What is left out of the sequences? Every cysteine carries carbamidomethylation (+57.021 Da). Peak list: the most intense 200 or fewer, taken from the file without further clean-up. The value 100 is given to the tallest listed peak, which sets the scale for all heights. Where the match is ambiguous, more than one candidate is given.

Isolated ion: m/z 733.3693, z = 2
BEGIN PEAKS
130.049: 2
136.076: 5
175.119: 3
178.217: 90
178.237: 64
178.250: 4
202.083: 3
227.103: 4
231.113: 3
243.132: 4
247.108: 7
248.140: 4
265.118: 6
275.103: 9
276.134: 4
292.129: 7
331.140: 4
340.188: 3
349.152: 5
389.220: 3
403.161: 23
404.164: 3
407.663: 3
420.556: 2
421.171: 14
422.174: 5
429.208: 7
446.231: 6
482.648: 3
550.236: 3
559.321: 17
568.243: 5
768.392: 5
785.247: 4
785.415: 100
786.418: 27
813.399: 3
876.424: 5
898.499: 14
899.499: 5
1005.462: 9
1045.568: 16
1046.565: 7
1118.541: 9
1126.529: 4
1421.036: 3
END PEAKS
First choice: EYQFIPELPSSR, 99%
Elemental formula: C67H100N16O21
Monoisotopic mass: 1464.7249 Da
Error: -0.6 ppm
Share of listed intensity explained: 57%
Bonds covered: 6 of 11
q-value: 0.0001
Residues whose order the peaks leave open: E1-Q3, P6-E7, P9-S11
Labelled peaks: 136.076 (Y immonium), 175.119 (y1), 227.103 (int(PE)), 243.132 (int(EL)), 248.140 (int(QF-CO)), 265.118 (a2), 275.103 (b2-H2O), 276.134 (int(QF)), 292.129 (int(YQ)), 340.188 (int(IPE)), 389.220 (int(QFI)), 403.161 (b3-H2O), 404.164 (b3-H2O iso1), 421.171 (b3), 422.174 (b3 iso1), 429.208 (y4-NH3), 446.231 (y4), 550.236 (b4-H2O), 559.321 (y5), 568.243 (b4), 768.392 (y7-NH3), 785.415 (y7), 786.418 (y7 iso1), 898.499 (y8), 899.499 (y8 iso1), 1045.568 (y9), 1046.565 (y9 iso1)

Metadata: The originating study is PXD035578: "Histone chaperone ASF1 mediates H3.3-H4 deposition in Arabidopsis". The sample under study is from Arabidopsis thaliana. The protease here was trypsin. How were the ions fragmented? By HCD.